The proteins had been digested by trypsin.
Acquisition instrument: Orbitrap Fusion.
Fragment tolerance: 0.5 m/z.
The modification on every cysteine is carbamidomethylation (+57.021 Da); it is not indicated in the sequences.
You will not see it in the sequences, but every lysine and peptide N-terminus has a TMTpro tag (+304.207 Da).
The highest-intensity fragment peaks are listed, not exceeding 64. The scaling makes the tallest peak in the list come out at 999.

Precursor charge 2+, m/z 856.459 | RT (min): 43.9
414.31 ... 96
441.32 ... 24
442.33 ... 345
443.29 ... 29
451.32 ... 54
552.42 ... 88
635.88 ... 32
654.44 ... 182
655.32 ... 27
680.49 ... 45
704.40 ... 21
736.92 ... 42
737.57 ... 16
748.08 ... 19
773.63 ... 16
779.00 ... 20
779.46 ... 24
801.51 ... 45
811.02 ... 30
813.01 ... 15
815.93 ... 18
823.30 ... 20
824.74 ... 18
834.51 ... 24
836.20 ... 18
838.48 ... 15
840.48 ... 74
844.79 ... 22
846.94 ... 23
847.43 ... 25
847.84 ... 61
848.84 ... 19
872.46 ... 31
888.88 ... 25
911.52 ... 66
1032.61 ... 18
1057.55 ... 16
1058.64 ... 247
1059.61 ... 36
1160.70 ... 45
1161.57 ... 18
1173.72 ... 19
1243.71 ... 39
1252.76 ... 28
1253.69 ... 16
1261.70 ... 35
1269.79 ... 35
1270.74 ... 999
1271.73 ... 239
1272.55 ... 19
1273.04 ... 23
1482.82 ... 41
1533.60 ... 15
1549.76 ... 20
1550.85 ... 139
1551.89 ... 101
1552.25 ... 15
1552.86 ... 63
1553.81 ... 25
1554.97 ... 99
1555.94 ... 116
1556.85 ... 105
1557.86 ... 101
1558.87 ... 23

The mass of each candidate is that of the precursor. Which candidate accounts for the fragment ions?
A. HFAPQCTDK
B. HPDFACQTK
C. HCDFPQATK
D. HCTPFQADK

The answer is B. Matches among the b and y ions: 7 for A, 16 for B, 8 for C and 5 for D.

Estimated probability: 99%
Matched peaks:
m/z 414.31: a1
m/z 442.33: b1
m/z 443.29: b1 isotope
m/z 451.32: y1
m/z 552.42: y2
m/z 635.88: y8++
m/z 654.44: b3
m/z 655.32: b3 isotope
m/z 680.49: y3
m/z 801.51: b4
m/z 840.48: y4
m/z 847.43: precursor-H2O++
m/z 872.46: b5
m/z 911.52: y5
m/z 1058.64: y6
m/z 1059.61: y6 isotope
m/z 1160.70: b7
m/z 1161.57: b7 isotope
m/z 1243.71: b8-H2O
m/z 1252.76: y8-H2O
m/z 1261.70: b8
m/z 1270.74: y8
m/z 1271.73: y8 isotope